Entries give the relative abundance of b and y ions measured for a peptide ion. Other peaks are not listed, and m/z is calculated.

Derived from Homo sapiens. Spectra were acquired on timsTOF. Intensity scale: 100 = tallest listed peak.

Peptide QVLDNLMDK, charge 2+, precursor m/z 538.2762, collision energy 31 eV
262.140 : 51 [y2] | 341.218 : 47 [b3] | 393.180 : 44 [y3] | 456.245 : 65 [b4] | 506.264 : 83 [y4] | 620.307 : 39 [y5] | 683.372 : 99 [b6] | 735.334 : 100 [y6] |
848.418 : 62 [y7] | 947.487 : 62 [y8]

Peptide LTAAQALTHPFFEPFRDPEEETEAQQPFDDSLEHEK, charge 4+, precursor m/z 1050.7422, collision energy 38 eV
413.214 : 23 [y3] | 542.257 : 18 [y4] | 556.309 : 26 [b6] | 608.778 : 100 [y10^2] | 669.393 : 15 [b7] | 714.370 : 36 [b13^2] | 736.836 : 42 [y12^2] | 770.441 : 26 [b8] |
772.355 : 35 [y13^2] | 836.876 : 29 [y14^2] | 857.400 : 21 [y7] | 907.500 : 35 [b9] | 1016.443 : 66 [y17^2] | 1119.495 : 27 [y9] | 1129.490 : 12 [y19^2] | 1214.084 : 24 [b21^2] |
1216.548 : 16 [y10] | 1264.608 : 36 [b22^2] | 1329.130 : 21 [b23^2] | 1344.607 : 36 [y11] | 1364.648 : 18 [b24^2] | 1427.732 : 15 [b13] | 1428.677 : 35 [b25^2] | 1472.665 : 35 [y12] |
1492.707 : 25 [b26^2]

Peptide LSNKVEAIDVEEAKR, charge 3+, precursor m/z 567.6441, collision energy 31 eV
201.123 : 5 [b2] | 303.214 : 5 [y2] | 315.166 : 10 [b3] | 316.672 : 13 [y5^2] | 336.190 : 6 [b6^2] | 366.206 : 16 [y6^2] | 371.708 : 11 [b7^2] | 374.251 : 18 [y3] |
423.719 : 12 [y7^2] | 428.250 : 9 [b8^2] | 443.261 : 5 [b4] | 480.261 : 25 [y8^2] | 485.764 : 8 [b9^2] | 503.294 : 54 [y4] | 515.780 : 9 [y9^2] | 542.330 : 27 [b5] |
580.301 : 12 [y10^2] | 599.819 : 8 [b11^2] | 629.836 : 5 [y11^2] | 632.336 : 100 [y5] | 671.372 : 17 [b6] | 693.883 : 12 [y12^2] | 731.405 : 31 [y6] | 742.409 : 41 [b7] |
750.904 : 8 [y13^2] | 794.420 : 13 [y14^2] | 846.432 : 10 [y7] | 855.493 : 10 [b8] | 959.516 : 10 [y8] | 970.520 : 18 [b9] | 1030.553 : 14 [y9] | 1069.589 : 4 [b10] |
1159.595 : 7 [y10] | 1258.664 : 6 [y11] | 1398.711 : 3 [b13]

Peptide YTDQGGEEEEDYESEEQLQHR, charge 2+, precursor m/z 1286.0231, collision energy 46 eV
312.178 : 98 [y2] | 681.379 : 88 [y5] | 751.289 : 100 [b7] | 939.464 : 94 [y7] | 1318.602 : 58 [y10] | 1433.629 : 52 [y11] | 1562.672 : 24 [y12]

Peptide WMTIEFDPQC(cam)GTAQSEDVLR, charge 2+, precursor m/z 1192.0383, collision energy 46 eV
288.203 : 100 [y2] | 502.298 : 80 [y4] | 718.373 : 65 [y6] | 846.432 : 30 [y7] | 917.469 : 69 [y8] | 923.397 : 24 [b7] | 1460.680 : 49 [y13]

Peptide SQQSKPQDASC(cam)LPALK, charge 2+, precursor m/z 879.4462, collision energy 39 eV
260.197 : 54 [y2] | 344.156 : 19 [b3] | 428.287 : 30 [y4] | 431.188 : 64 [b4] | 559.283 : 89 [b5] | 859.471 : 100 [y8] | 899.422 : 43 [b8] | 970.459 : 42 [b9] |
974.498 : 33 [y9] | 1199.609 : 40 [y11] | 1330.606 : 42 [b12] | 1427.658 : 34 [b13]